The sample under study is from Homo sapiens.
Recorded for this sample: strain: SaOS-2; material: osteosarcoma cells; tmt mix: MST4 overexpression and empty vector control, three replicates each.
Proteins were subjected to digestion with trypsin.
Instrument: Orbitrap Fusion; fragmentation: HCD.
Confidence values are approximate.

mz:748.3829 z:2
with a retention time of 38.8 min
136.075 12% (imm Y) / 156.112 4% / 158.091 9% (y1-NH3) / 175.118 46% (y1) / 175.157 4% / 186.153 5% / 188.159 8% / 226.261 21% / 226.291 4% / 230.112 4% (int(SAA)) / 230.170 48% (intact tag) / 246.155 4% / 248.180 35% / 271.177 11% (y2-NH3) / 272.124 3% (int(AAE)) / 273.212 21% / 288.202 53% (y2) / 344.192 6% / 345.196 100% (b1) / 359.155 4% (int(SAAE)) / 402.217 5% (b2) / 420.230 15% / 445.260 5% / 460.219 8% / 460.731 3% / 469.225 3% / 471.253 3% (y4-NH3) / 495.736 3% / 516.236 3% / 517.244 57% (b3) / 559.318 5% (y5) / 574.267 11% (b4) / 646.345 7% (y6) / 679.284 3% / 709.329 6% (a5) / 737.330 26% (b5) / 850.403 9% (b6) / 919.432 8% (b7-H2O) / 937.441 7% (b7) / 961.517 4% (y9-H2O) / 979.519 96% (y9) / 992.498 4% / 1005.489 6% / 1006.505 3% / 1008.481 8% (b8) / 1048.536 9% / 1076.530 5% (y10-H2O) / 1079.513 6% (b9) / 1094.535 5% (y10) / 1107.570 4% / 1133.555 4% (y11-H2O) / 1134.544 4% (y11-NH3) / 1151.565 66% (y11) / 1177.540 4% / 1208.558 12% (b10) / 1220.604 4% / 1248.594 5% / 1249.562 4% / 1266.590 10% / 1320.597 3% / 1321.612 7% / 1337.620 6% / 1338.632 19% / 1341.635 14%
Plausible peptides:
1. [TMT6plex]-DGN[Deamidated]GYISAAELR: near certain
Monoisotopic mass: 1494.7517 Da | Error: -0.3 ppm | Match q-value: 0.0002 | Observed mass: 1494.751 Da